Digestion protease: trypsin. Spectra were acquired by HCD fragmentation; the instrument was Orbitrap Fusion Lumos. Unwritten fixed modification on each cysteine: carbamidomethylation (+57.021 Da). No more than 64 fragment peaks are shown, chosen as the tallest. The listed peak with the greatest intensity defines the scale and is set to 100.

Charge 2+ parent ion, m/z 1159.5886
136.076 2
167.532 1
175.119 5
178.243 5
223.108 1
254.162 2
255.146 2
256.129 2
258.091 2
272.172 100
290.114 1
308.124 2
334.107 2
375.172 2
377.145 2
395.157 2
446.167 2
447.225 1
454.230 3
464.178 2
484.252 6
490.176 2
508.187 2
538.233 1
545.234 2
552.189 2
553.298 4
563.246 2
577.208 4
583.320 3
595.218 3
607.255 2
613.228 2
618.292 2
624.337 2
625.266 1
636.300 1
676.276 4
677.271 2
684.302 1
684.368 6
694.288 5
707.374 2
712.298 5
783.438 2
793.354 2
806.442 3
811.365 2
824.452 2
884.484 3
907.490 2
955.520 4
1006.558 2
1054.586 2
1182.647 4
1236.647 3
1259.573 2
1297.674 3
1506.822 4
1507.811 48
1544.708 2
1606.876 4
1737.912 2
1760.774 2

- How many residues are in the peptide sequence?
  22 residues in total.

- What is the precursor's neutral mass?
  (m/z − 1.00728) × 2 = 2317.163 Da.

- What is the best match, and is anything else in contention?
  VSSYGSMVPLN[Deamidated]QVATVTVPDPR (confidence 95%)

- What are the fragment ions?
  175.119 [y(1)], 272.172 [y(2)], 484.252 [y(4)], 583.320 [y(5)], 684.368 [y(6)], 783.438 [y(7)], 884.484 [y(8)], 955.520 [y(9)], 1054.586 [y(10)], 1182.647 [y(11)], 1297.674 [y(12)], 1507.811 [y(14)], 1606.876 [y(15)], 1737.912 [y(16)], 712.298 [b(7)], 811.365 [b(8)], 254.162 [y(2)-H2O], 255.146 [y(2)-NH3], 256.129 [b(3)-H2O], 563.246 [b(6)-H2O], 694.288 [b(7)-H2O], 793.354 [b(8)-H2O], 684.302 [a(7)], 290.114 [int SYG-H2O], 308.124 [int SYG], 375.172 [int GSMV], 395.157 [int SSYG], 454.230 [int PLN[Deamidated]Q], 553.298 [int PLN[Deamidated]QV], 624.337 [int PLN[Deamidated]QVA], 136.076 [Y immonium]

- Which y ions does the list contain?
  y1, y2, y4, y5, y6, y7, y8, y9, y10, y11, y12, y14, y15 and y16.